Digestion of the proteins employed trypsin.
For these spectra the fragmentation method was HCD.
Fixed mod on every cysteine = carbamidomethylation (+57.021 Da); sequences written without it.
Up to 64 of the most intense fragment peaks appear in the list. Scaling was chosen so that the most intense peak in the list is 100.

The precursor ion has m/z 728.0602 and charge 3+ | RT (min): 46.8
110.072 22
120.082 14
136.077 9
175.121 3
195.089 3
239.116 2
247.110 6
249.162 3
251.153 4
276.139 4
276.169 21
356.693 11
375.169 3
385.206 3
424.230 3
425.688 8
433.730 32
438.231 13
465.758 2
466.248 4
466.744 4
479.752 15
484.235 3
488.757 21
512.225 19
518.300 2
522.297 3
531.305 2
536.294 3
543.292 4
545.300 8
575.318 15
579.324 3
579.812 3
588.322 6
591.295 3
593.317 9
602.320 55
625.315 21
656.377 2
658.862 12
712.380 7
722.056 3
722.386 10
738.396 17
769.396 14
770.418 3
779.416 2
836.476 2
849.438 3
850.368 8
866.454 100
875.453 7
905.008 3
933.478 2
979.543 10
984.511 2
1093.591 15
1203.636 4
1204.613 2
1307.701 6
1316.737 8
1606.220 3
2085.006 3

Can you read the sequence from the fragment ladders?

Taking the precursor at m/z 728.0602 with its charge of 3+, we get a neutral mass of 2181.159 Da.

The y ions, taken from the C-terminus, build up from water plus a proton (19.018):
y1 175.121: +156.103 = R
y2 276.169: +101.048 = T
y4 518.300: +242.131 = a gap, perhaps E + L/I, or K + N
y5 575.318: +57.018 = G
y6 712.380: +137.062 = H
y7 769.396: +57.016 = G
y8 866.454: +97.058 = P
y9 979.543: +113.089 = L/I
y10 1093.591: +114.048 = N
Step from the final y ion to the whole peptide (MH+): 1088.58 = unidentified residues

b ladder, read from the N-terminal end, beginning with a proton (1.007):
b2 247.110: +246.103 = a gap, perhaps M(+15.99) + V
b3 375.169: +128.059 = Q
b4 512.225: +137.056 = H
b5 625.315: +113.090 = L/I
b6 738.396: +113.081 = L/I
b7 875.453: +137.057 = H
b ion 1203.636: +328.183 = unidentified residues
b ion 1316.737: +113.101 = L/I

b 875.453 plus y 1093.591 differs from the neutral mass plus two protons by 214.13 = a gap, perhaps L/I + T

From these steps alone: [246.103]QHLLH[214.13]NLPGHG[242.131]TR. Each L may be isoleucine.

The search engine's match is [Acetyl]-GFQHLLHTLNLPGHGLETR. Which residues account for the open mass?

[Acetyl]-GF accounts for the 246.103 gap (calc. 246.100).
TL accounts for the 214.13 gap (calc. 214.132).
LE accounts for the 242.131 gap (calc. 242.127).
Total: 2181.144 Da calculated, 2181.159 Da from the precursor.

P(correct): 99%
Fragment ions:
mz,ion
110.072,H immonium
120.082,F immonium
175.121,y1
195.089,int GH
239.116,int HT
247.110,b2
251.153,int HL
276.139,int FQ
276.169,y2
356.693,y6++
375.169,b3
385.206,y7++
433.730,y8++
438.231,b7++
466.248,int HTLN
479.752,b8-H2O++
484.235,a4
488.757,b8++
512.225,b4
518.300,y4
536.294,b9-H2O++
545.300,b9++
575.318,y5
591.295,int PGHGLE
593.317,b10-H2O++
602.320,b10++
625.315,b5
658.862,b11++
712.380,y6
722.056,prec-H2O+++
722.386,prec-NH3+++
738.396,b6
769.396,y7
770.418,y14-H2O++
849.438,y8-NH3
866.454,y8
875.453,b7
979.543,y9
1093.591,y10
1203.636,b10
1307.701,y12
1316.737,b11